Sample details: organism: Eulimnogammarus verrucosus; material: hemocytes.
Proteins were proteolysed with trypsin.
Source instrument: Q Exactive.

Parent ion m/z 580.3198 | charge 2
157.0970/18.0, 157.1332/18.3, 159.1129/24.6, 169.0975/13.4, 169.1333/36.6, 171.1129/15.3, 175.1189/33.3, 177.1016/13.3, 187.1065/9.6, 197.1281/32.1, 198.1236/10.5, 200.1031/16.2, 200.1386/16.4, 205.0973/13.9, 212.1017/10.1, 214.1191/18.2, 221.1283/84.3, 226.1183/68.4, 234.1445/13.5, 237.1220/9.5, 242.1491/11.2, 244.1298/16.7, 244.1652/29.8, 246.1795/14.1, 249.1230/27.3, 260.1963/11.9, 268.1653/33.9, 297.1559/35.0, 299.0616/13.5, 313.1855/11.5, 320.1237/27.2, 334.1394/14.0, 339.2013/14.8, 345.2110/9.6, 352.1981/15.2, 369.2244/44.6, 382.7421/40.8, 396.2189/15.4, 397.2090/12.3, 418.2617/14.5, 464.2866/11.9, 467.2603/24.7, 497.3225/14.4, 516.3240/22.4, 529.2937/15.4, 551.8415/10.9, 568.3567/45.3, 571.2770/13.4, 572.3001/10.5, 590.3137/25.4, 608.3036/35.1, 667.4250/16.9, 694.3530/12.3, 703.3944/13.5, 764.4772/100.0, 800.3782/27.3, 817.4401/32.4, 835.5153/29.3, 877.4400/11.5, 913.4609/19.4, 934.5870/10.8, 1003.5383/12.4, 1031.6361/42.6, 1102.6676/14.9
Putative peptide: GVSVNISSATPK, 99%
Precursor error: +0.5 ppm
Matched intensity: 17%
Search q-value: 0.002
Observed mass: 1158.625 Da
Residues whose order the peaks leave open: G1-V2, S7-A9, P11-K12
Peak labels:
226.1183	b3-H2O
817.4401	y8
244.1652	y2
590.3137	y6
157.0970	b2
244.1298	b3
352.1981	y7++
703.3944	y7
1003.5383	y10
572.3001	y6-H2O
345.2110	y3